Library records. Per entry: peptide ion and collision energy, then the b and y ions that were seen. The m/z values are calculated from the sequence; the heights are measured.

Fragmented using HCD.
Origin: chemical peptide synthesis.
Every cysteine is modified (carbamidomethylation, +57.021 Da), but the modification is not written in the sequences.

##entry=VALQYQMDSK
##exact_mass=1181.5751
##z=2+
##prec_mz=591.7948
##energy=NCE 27
147.1128  20 = y1;
171.1128  58 = b2;
234.1448  24 = y2;
284.1969  18 = b3;
349.1718  13 = y3;
412.2554  9 = b4;
480.2122  20 = y4;
506.7420  35 = y8²⁺;
542.2606  6 = y9²⁺;
575.3188  36 = b5;
608.2708  22 = y5;
771.3342  100 = y6;
834.4178  11 = b7;
899.3928  62 = y7;
949.4448  2 = b8;
1012.4768  58 = y8;
1083.5139  27 = y9

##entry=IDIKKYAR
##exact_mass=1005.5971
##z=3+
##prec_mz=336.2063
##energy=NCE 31
175.1190  16 = y1;
229.1183  5 = b2;
246.1561  10 = y2;
269.1608  3 = y4²⁺;
333.2083  42 = y5²⁺;
381.2314  1 = b6²⁺;
389.7503  26 = y6²⁺;
409.2194  51 = y3;
447.2638  35 = y7²⁺;
537.3143  100 = y4;
665.4093  53 = y5

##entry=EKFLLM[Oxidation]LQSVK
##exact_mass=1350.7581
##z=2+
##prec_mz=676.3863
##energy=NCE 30
147.1128  24 = y1;
246.1812  7 = y2;
258.1448  26 = b2;
333.2133  25 = y3;
405.2133  48 = b3;
461.2718  15 = y4;
474.2834  4 = y8²⁺;
518.2973  18 = b4;
547.8176  4 = y9²⁺;
574.3559  26 = y5;
611.8651  25 = y10²⁺;
631.3813  7 = b5;
721.3913  45 = y6;
834.4753  73 = y7;
891.5009  3 = b7;
947.5594  69 = y8;
1019.5594  4 = b8;
1094.6278  100 = y9;
1106.5914  3 = b9

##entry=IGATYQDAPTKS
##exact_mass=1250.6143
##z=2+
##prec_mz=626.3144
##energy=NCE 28
106.0499  1 = y1;
171.1128  95 = b2;
234.1448  31 = y2;
242.1499  51 = b3;
335.1925  10 = y3;
343.1976  24 = b4;
373.6876  2 = y7²⁺;
432.2453  100 = y4;
455.2193  11 = y8²⁺;
503.2824  37 = y5;
505.7431  9 = y9²⁺;
506.2609  10 = b5;
541.2617  9 = y10²⁺;
569.7724  4 = y11²⁺;
573.7931  2 = b11²⁺;
618.3093  29 = y6;
634.3195  6 = b6;
746.3679  29 = y7;
749.3464  7 = b7;
820.3835  9 = b8;
909.4312  40 = y8;
1010.4789  33 = y9;
1018.4840  5 = b10;
1081.5160  19 = y10;
1138.5375  53 = y11